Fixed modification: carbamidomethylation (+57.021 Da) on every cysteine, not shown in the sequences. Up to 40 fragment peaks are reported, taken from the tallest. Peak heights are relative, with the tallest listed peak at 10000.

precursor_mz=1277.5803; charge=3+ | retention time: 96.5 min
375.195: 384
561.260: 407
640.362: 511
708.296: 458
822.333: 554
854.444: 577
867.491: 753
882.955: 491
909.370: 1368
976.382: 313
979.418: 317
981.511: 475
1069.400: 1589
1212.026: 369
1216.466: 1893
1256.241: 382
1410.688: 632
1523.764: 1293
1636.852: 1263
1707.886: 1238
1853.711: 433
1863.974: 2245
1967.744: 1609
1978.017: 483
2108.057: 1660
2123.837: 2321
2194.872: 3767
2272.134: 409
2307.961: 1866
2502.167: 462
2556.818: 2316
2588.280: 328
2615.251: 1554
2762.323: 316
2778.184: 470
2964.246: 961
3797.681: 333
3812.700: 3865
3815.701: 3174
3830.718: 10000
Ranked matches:
1) LEGLLNQVDAGGDQIIAGVNMYDDIFCSNM(ox)DANNK: 99%
Theoretical neutral mass: 3829.7233 Da | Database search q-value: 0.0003 | Observed mass: 3829.719 Da | Order not shown by the fragments: L1-N6, Q7-V8, D9-A10, G11-Q14, G18-V19, M21-Y22, D31-A32, N33-K35
Peak labels:
375.195: 384 y3
561.260: 407 y5
640.362: 511 b6
708.296: 458 y6
822.333: 554 y7
854.444: 577 unknown
867.491: 753 b8
882.955: 491 unknown
909.370: 1368 y8
976.382: 313 unknown
979.418: 317 unknown
981.511: 475 unknown
1069.400: 1589 y9
1212.026: 369 unknown
1216.466: 1893 y10
1256.241: 382 precursor-64(3+)
1410.688: 632 b14
1523.764: 1293 b15
1636.852: 1263 b16
1707.886: 1238 b17
1853.711: 433 y15
1863.974: 2245 b19
1967.744: 1609 y16
1978.017: 483 b20
2108.057: 1660 unknown
2123.837: 2321 y18
2194.872: 3767 y19
2272.134: 409 b22
2307.961: 1866 y20
2502.167: 462 b24
2556.818: 2316 unknown
2588.280: 328 unknown
2615.251: 1554 b25
2762.323: 316 b26
2778.184: 470 y25
2964.246: 961 y27
3797.681: 333 unknown
3812.700: 3865 unknown
3815.701: 3174 unknown
3830.718: 10000 precursor

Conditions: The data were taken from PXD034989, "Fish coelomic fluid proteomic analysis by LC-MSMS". The digestion used trypsin. These spectra were measured on timsTOF Pro.